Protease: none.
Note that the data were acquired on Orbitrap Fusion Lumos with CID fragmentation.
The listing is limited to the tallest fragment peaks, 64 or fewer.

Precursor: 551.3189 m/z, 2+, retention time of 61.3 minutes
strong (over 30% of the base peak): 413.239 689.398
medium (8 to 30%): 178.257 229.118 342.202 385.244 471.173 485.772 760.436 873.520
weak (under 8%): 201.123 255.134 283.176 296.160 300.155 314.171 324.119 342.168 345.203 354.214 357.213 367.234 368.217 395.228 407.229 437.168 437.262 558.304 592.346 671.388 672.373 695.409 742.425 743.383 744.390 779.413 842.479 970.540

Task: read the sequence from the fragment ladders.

Precursor record: m/z 551.3189 | charge 2+ | neutral mass 1100.623 Da.

y series from the C-terminal end, starting value H2O + H+ (19.018):
y(n) 407.229: +388.211 = a stretch that the mass alone does not identify
y(n) 592.346: +185.117 = perhaps G + K (order unknown)
y(n) 689.398: +97.052 = P
y(n) 760.436: +71.038 = A
y(n) 873.520: +113.084 = L/I
Remaining mass between the last y ion and MH+: 228.11 = perhaps D + L/I, or E + V, or M + P (order unknown)

Take a proton (1.007) as the start and read the b series from the N-terminus:
b2 229.118: +228.111 = perhaps D + L/I, or E + V, or M + P (order unknown)
b3 342.202: +113.084 = L/I
b4 413.239: +71.037 = A
b(n) 695.409: +282.170 = a stretch that the mass alone does not identify
b(n) 842.479: +147.070 = F
b(n) 970.540: +128.061 = Q
Remaining mass between the last b ion and MH+ - H2O: 113.08 = L/I

From these steps alone: [228.111]LAP[185.117]FQL. Mass does not tell L from I, so L stands for either.

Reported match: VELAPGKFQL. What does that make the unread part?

Gap 228.111 -> VE (228.111)
Gap 185.117 -> GK (185.116)
Calculated mass 1100.623 Da; observed 1100.623 Da.

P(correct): 99%
Annotated peaks: 201.123 a2; 229.118 b2; 283.176 PGK internal; 296.160 ELA-18 internal; 314.171 ELA internal; 342.202 b3; 345.203 y6^2; 354.214 APGK internal; 385.244 a4; 395.228 b4-18; 407.229 y3; 413.239 b4; 437.262 y8^2; 485.772 b9^2; 558.304 PGKFQ internal; 592.346 y5; 672.373 y6-17; 689.398 y6; 695.409 b7; 760.436 y7; 842.479 b8; 873.520 y8; 970.540 b9